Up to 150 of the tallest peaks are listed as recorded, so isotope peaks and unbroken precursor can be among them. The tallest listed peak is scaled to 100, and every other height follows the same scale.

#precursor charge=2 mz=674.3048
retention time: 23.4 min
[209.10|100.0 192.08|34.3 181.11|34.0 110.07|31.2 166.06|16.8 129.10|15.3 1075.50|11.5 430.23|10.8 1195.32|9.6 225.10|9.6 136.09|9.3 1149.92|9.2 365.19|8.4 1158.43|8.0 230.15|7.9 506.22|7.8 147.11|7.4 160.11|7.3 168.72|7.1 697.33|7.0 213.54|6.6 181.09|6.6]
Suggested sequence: AHSDICQVEAM(+15.99)K
Match confidence: 75%
Peak assignments: 147.11: y1 +K, 365.19: y3 +AM(+15.99), 209.10: b2 +AH, 129.10: y1-18, 230.15: y2-64, 430.23: y4-64, 1075.50: y10-64, 181.11: a2, 225.10: int HS, 110.07: imm. H

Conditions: The sample analysed here came from Methanocaldococcus jannaschii. Sample details: material: purified recombinant glutamine amidotransferase, in-gel tryptic peptides; genotype: D110N substitution. Digestion: trypsin. The instrument in this experiment was Q Exactive HF.